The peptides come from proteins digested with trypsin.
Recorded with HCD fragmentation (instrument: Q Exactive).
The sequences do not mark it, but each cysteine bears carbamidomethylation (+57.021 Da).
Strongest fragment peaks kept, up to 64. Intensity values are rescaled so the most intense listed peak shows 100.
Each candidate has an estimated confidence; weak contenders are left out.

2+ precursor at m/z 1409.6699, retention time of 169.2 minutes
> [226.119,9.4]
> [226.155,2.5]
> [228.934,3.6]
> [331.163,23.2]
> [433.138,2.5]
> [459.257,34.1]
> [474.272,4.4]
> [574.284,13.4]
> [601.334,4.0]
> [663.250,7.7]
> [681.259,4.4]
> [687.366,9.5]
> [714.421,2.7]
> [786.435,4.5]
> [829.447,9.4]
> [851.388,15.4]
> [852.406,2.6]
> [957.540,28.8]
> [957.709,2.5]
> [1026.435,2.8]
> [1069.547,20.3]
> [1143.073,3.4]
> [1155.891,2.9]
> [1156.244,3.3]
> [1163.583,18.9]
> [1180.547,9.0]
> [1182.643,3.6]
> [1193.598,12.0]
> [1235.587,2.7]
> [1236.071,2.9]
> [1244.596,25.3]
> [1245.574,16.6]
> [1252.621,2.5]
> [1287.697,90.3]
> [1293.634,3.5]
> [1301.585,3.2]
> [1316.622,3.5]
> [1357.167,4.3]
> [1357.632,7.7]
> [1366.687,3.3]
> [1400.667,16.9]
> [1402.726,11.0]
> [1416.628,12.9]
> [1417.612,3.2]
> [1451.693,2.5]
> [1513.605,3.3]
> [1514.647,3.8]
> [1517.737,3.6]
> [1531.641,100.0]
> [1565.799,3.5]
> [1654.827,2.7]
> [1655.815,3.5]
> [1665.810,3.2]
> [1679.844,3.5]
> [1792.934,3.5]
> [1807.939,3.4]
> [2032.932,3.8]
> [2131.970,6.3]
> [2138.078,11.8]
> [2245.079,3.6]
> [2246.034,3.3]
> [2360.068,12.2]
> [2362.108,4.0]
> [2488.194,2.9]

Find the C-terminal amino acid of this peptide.
S, that is, serine.

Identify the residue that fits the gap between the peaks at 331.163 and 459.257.
With a residue mass of 128.095, lysine (K) matches the gap of 128.094.

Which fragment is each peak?
331.16 -> y3 | 459.26 -> y4 | 574.28 -> y5 | 687.37 -> y6 | 786.44 -> y7 | 1287.70 -> y11 | 1402.73 -> y12 | 1517.74 -> y13 | 1792.93 -> y15 | 2138.08 -> y18 | 1069.55 -> y18++ | 1143.07 -> y19++ | 1193.60 -> y20++ | 1316.62 -> y22++ | 433.14 -> b4 | 681.26 -> b6 | 1026.44 -> b9 | 1301.59 -> b11 | 1416.63 -> b12 | 1531.64 -> b13 | 2032.93 -> b17 | 2131.97 -> b18 | 2245.08 -> b19 | 2360.07 -> b20 | 1180.55 -> b20++ | 2488.19 -> b21 | 1244.60 -> b21++ | 1357.17 -> b23++ | 663.25 -> b6-H2O | 1513.61 -> b13-H2O | 1235.59 -> b21-H2O++ | 1236.07 -> b21-NH3++ | 1400.67 -> p-H2O++ | 226.12 -> PQ internal | 226.16 -> PK internal | 474.27 -> PTFK internal | 601.33 -> PKFEV internal | 714.42 -> PKFEVI internal

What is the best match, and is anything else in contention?
1. GEMDTFPTFKFDDPKFEVIDKPQS | 99%